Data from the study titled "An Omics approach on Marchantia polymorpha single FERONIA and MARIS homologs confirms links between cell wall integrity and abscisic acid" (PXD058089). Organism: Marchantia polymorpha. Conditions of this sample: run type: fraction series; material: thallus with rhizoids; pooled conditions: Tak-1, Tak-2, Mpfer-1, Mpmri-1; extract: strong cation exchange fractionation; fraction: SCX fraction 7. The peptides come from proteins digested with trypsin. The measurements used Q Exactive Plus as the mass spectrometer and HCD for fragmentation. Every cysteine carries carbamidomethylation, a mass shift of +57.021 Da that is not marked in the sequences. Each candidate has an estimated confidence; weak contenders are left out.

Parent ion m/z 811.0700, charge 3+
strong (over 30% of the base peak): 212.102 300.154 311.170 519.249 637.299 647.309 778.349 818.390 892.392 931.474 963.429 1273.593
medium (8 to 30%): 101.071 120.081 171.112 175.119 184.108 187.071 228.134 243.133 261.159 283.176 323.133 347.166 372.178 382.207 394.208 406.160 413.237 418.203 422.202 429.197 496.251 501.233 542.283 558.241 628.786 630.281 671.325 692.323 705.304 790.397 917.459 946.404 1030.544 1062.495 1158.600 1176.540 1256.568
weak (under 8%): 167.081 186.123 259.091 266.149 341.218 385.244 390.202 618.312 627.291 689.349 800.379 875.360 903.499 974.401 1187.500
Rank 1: LGEIEEFIVQPNVANMQTAGDR (0.99)
Error: +1.3 ppm | Bond coverage: 19 of 21 | Observed mass: 2430.188 Da | Residues whose order the peaks leave open: L1-G2, G20-D21
Interpreted peaks: y9 = 963.429 | y8 = 892.392 | y12 = 1273.593 | internal-PN = 212.102 | y12^2 = 637.299 | y5 = 519.249 | b7 = 818.390 | b8 = 931.474 | b3 = 300.154 | y6 = 647.309 | internal-PNV = 311.170 | y7 = 778.349 | y13-H2O^2 = 692.323 | y10 = 1062.495 | y1 = 175.119 | y4 = 418.203 | Imm-Q = 101.071 | internal-VQ = 228.134 | y3 = 347.166 | y12-NH3 = 1256.568 | b9 = 1030.544 | b6 = 671.325 | internal-PN-CO = 184.108 | b10 = 1158.600 | y11 = 1176.540 | y12-NH3^2 = 628.786 | b2 = 171.112 | y9-NH3 = 946.404 | internal-EEF = 406.160 | internal-EI = 243.133 | internal-GEIE = 429.197 | b5 = 542.283 | internal-PNVA = 382.207 | Imm-F = 120.081 | a7 = 790.397 | b4 = 413.237 | internal-PNVAN = 496.251 | internal-FI = 261.159 | y6-NH3 = 630.281 | internal-EIE = 372.178 | internal-GE = 187.071 | y8-NH3 = 875.360 | a4 = 385.244 | b7-H2O = 800.379 | internal-EFI = 390.202 | internal-EE = 259.091 | internal-PNVANM = 627.291 | internal-IVQ = 341.218